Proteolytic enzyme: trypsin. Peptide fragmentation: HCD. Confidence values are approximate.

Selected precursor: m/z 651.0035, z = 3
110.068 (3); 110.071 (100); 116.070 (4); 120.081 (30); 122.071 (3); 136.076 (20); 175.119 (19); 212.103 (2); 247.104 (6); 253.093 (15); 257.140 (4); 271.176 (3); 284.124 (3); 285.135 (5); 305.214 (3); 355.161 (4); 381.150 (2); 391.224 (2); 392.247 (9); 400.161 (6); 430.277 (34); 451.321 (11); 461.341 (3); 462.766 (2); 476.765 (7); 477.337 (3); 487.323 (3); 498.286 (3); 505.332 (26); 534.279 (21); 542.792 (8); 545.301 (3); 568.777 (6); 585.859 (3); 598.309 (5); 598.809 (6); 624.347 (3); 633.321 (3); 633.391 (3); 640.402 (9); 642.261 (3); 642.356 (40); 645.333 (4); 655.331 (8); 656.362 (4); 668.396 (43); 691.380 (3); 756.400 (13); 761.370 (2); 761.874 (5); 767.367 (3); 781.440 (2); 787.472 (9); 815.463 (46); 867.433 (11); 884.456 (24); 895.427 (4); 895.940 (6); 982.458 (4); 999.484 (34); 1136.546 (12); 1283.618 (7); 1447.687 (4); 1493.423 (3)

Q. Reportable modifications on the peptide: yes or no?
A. Yes - a TMTpro tag on the N-terminus.

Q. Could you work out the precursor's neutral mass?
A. With 1.00728 as the proton mass, (m/z − 1.00728) × 3 = 1949.989 Da.

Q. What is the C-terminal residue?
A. Arginine, written R.

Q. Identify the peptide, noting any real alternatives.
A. [+304.2071]-SIYFHDQNPDAALR
Posterior probability: 0.99

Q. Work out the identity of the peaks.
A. [(175.119, "y(1)"), (430.277, "y(4)"), (545.301, "y(5)"), (642.356, "y(6)"), (756.400, "y(7)"), (884.456, "y(8)"), (999.484, "y(9)"), (1136.546, "y(10)"), (568.777, "y(10)^2"), (1283.618, "y(11)"), (392.247, "b(1)"), (505.332, "b(2)"), (668.396, "b(3)"), (815.463, "b(4)"), (476.765, "b(5)^2"), (534.279, "b(6)^2"), (598.309, "b(7)^2"), (655.331, "b(8)^2"), (761.370, "b(10)^2"), (271.176, "y(2)-NH3"), (624.347, "y(6)-H2O"), (867.433, "y(8)-NH3"), (982.458, "y(9)-NH3"), (487.323, "b(2)-H2O"), (477.337, "a(2)"), (640.402, "a(3)"), (787.472, "a(4)"), (645.333, "prec-NH3^3"), (212.103, "NP internal"), (253.093, "HD internal"), (257.140, "FH-CO internal"), (284.124, "PDA internal"), (285.135, "FH internal"), (355.161, "PDAA internal"), (381.150, "HDQ internal"), (400.161, "FHD internal"), (110.071, "immonium H"), (120.081, "immonium F"), (136.076, "immonium Y"), (305.214, "intact tag"), (598.809, "b(7)^2+i")]